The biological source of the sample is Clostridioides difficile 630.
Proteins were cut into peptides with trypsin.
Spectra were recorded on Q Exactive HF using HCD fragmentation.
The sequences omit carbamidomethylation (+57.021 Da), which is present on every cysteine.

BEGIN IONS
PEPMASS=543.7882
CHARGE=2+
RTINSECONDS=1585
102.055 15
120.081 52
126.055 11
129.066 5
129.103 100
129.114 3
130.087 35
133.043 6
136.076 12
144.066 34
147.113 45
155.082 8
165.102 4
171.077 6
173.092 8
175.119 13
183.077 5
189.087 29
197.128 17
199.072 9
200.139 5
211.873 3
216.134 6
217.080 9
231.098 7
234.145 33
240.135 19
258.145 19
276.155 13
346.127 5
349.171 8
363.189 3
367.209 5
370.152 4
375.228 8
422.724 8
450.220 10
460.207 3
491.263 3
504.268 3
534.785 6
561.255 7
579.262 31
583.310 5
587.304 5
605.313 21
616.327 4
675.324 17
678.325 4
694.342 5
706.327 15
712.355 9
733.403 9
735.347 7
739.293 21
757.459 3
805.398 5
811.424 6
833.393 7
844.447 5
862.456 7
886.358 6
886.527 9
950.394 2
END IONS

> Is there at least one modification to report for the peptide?
Yep: cyclisation to pyroglutamate on the N-terminus.

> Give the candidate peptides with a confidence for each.
1. (-17.03)-QIEKTEVEK [0.99]

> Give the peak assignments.
147.113 is y1; 276.155 is y2; 375.228 is y3; 504.268 is y4; 605.313 is y5; 733.403 is y6; 367.209 is y6^2; 862.456 is y7; 583.310 is b5; 712.355 is b6; 811.424 is b7; 129.103 is y1-18; 130.087 is y1-17; 258.145 is y2-18; 587.304 is y5-18; 844.447 is y7-18; 422.724 is y7-18^2; 694.342 is b6-18; 197.128 is a2; 534.785 is parent-18^2; 102.055 is imm. E

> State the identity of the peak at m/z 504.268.
m/z 504.268 = y4; the last 4 residues (EVEK), charge 1+.